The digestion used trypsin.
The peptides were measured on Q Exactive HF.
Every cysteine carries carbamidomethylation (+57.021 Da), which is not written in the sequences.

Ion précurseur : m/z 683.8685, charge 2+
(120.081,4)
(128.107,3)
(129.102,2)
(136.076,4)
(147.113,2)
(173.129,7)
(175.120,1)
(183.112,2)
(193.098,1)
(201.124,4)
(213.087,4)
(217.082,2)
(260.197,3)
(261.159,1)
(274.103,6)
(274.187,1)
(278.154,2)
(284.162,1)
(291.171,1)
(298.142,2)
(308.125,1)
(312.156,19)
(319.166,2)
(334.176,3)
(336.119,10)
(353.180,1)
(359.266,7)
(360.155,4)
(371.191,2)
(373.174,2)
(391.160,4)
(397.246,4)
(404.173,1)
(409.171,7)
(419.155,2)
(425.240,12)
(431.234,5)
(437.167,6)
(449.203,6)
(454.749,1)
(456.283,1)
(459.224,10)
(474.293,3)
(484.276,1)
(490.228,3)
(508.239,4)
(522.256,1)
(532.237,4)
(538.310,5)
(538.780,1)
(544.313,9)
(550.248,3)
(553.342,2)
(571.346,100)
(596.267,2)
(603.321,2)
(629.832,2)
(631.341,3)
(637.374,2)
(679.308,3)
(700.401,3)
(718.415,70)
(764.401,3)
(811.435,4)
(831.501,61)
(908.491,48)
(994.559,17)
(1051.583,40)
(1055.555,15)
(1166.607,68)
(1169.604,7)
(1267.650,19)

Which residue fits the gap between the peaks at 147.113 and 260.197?
gap=113.084; residue=leucine or isoleucine (L/I); residue mass=113.084

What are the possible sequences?
VTDGYLFPDVLK 99%

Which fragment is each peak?
147.113 is y1 +K, 260.197 is y2 +L, 359.266 is y3 +V, 474.293 is y4 +D, 571.346 is y5 +P, 718.415 is y6 +F, 831.501 is y7 +L, 994.559 is y8 +Y, 1051.583 is y9 +G, 1166.607 is y10 +D, 1267.650 is y11 +T, 201.124 is b2 +VT, 373.174 is b4 +DG, 129.102 is y1-H2O, 456.283 is y4-H2O, 700.401 is y6-H2O, 183.112 is b2-H2O, 298.142 is b3-H2O, 173.129 is a2, 213.087 is internal-PD, 217.082 is internal-TD, 261.159 is internal-LF, 274.103 is internal-TDG, 312.156 is internal-PDV, 334.176 is internal-GYL, 336.119 is internal-DGY, 360.155 is internal-FPD, 425.240 is internal-PDVL, 437.167 is internal-TDGY, 449.203 is internal-DGYL, 459.224 is internal-FPDV, 120.081 is F immonium, 136.076 is Y immonium
Another precursor seems to contribute: TPNFPSSVLFMK, 2+, precursor 684.36. Ions: 278.154 is y2, 538.310 is y4, 637.374 is y5, 811.435 is y7, 908.491 is y8, 1055.555 is y9, 1169.604 is y10